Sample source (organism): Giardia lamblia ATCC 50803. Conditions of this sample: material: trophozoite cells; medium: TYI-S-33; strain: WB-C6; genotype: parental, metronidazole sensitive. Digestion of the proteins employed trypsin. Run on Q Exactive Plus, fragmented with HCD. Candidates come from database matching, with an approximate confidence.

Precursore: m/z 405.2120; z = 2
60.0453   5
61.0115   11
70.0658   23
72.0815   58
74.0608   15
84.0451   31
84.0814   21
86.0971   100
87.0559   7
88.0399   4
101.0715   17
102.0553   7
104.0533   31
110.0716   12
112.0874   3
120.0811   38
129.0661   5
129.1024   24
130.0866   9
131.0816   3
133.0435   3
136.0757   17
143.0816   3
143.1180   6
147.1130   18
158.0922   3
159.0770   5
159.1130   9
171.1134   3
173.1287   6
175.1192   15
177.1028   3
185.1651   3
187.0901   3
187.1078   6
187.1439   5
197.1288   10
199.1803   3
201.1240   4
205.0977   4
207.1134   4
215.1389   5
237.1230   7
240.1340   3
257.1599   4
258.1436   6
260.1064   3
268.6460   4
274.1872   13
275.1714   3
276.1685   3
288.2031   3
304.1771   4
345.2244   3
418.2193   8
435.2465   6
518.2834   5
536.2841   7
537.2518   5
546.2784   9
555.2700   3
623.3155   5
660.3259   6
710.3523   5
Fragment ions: y_1 at 175.1192; y_2 at 274.1872; y_4 at 536.2841; y_4++ at 268.6460; y_5 at 623.3155; y_6 at 710.3523; b_2 at 187.1078; y_1-NH3 at 158.0922; y_2-NH3 at 257.1599; a_2 at 159.1130; immonium S at 60.0453; immonium V at 72.0815; immonium D at 88.0399; immonium R-NH3 at 112.0874; immonium F at 120.0811
Best match: VSSFDVR
How sure: 99%
Modifications: none | Molecular formula: C35H56N10O12 | Monoisotopic mass: 808.4079 Da | Precursor mass error: +1.9 ppm | Bond coverage: 5 of 6 | Protein match: Uncharacterized protein (GL50803_006422, A8BJ86) | Protein's organism: Giardia intestinalis | Residues the ladder does not order: F4-D5